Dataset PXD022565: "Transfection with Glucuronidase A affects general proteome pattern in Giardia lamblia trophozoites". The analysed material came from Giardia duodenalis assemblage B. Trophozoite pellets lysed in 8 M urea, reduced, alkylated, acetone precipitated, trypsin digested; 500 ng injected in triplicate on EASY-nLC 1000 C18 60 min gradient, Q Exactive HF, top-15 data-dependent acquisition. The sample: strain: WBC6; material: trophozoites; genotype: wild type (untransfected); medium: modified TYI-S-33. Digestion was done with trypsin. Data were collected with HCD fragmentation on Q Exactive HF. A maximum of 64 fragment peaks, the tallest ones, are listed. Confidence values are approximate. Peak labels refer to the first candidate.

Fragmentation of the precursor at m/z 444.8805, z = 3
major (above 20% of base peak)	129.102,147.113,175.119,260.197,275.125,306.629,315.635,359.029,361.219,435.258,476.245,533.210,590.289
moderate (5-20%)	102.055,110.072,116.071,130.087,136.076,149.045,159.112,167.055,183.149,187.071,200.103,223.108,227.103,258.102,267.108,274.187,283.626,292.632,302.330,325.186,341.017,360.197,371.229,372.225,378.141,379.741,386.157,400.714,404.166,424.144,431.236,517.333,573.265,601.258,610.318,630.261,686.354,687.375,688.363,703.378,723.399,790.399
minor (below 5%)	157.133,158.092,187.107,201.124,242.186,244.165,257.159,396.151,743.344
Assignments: 102.055 is imm(E); 110.072 is imm(H); 158.092 is y1-NH3; 159.112 is int(SV-CO); 175.119 is y1; 187.107 is int(SV); 227.103 is int(EP); 257.159 is y2-NH3; 258.102 is b4-H2O^2; 267.108 is b4^2; 274.187 is y2; 275.125 is b2; 306.629 is b5-H2O^2; 315.635 is b5^2; 325.186 is int(PLN); 361.219 is y3; 378.141 is int(HEE-H2O); 386.157 is b3-H2O; 396.151 is int(HEE); 400.714 is y7^2; 404.166 is b3; 476.245 is y4; 533.210 is b4; 573.265 is y5-NH3; 590.289 is y5; 630.261 is b5; 703.378 is y6; 743.344 is b6
Leading candidate: HHEEPLNDSVR, confident, 99%
Bonds covered: 9 of 10
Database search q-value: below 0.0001
Observed mass: 1331.620 Da
Order not fixed by the main ion series: none